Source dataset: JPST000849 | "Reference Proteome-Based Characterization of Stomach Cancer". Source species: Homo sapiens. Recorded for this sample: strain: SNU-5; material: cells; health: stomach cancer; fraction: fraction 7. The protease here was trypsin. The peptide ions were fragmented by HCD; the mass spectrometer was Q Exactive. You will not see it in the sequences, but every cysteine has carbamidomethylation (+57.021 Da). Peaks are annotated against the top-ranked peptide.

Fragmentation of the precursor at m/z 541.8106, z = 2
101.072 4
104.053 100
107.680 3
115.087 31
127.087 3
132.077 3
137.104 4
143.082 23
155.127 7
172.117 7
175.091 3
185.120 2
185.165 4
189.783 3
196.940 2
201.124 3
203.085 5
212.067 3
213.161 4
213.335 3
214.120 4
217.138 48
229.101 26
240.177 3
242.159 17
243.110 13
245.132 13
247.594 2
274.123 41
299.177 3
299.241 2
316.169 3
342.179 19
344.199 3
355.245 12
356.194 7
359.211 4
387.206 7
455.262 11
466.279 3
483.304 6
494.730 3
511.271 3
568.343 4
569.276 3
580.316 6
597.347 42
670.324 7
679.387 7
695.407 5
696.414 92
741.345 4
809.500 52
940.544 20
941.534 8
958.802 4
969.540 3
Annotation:
m/z 155.127: y1
m/z 242.159: y2
m/z 355.245: y3
m/z 483.304: y4
m/z 597.347: y5
m/z 299.177: y5^2
m/z 696.414: y6
m/z 809.500: y7
m/z 940.544: y8
m/z 143.082: b2
m/z 274.123: b3
m/z 387.206: b4
m/z 466.279: y4-NH3
m/z 580.316: y5-NH3
m/z 679.387: y6-NH3
m/z 115.087: a2
m/z 359.211: a4
m/z 175.091: internal-AM-CO
m/z 185.165: internal-IV-CO
m/z 201.124: internal-LS
m/z 203.085: internal-AM
m/z 213.161: internal-IV
m/z 214.120: internal-VN
m/z 217.138: internal-MI-CO
m/z 243.110: internal-NQ
m/z 245.132: internal-MI
m/z 316.169: internal-AMI
m/z 342.179: internal-VNQ
m/z 344.199: internal-MIV
m/z 356.194: internal-NQL
m/z 455.262: internal-IVNQ
m/z 101.072: immonium Q
m/z 104.053: immonium M
Call: AAMIVNQLSK[Label:13C(6)15N(2)], secure
PTMs: a heavy SILAC label on K10
Molecular formula: C40[13C]6H83N11[15N]2O14S
Error: +2.0 ppm
Bonds covered: 8 of 9
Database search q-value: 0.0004
From protein: Junction plakoglobin (JUP, P14923)
Protein positions: 162-171
Taxon: Homo sapiens